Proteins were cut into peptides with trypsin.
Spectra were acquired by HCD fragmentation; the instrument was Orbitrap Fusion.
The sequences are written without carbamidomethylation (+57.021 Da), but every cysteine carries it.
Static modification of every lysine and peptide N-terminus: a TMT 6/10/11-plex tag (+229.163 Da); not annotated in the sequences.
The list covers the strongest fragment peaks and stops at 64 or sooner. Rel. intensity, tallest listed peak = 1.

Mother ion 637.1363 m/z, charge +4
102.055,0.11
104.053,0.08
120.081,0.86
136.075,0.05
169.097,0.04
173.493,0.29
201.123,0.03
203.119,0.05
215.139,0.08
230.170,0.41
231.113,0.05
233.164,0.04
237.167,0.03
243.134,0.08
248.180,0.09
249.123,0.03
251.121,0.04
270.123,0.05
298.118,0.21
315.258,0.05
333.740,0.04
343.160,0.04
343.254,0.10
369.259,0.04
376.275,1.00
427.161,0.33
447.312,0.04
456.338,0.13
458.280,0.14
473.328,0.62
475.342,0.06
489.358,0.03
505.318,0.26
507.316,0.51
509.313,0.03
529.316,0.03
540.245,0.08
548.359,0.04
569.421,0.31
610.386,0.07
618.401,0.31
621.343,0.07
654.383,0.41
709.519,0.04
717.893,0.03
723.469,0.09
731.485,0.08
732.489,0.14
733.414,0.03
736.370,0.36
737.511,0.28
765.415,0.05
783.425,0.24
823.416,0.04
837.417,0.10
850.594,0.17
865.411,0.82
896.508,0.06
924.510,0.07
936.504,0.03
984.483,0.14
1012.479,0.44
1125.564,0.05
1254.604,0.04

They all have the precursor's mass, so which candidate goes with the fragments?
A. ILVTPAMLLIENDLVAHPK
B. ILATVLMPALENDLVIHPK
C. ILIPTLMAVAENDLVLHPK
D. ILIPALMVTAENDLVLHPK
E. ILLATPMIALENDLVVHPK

The answer is ILIPALMVTAENDLVLHPK, option D. b and y ions matched to peaks: 6 for A, 7 for B, 8 for C, 11 for D and 7 for E.

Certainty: 99%
Peaks accounted for:
mz,ion
376.275,y_1 +K
473.328,y_2 +P
237.167,y_2++
610.386,y_3 +H
723.469,y_4 +L
733.414,y_11++
343.254,b_1 +I
456.338,b_2 +L
569.421,b_3 +I
737.511,b_5 +PA
850.594,b_6 +L
315.258,a_1
709.519,a_5
343.160,internal-NDL
102.055,imm. E
104.053,imm. M
230.170,tag ion
Probably co-isolated: IDYDEFLEFMK (3+), giving b_2 458.280, y_2 507.316, b_3 621.343, y_3 654.383, b_4 736.370, y_4 783.425, b_5 865.411, y_5 896.508, b_6 1012.479, b_7 1125.564, b_8 1254.604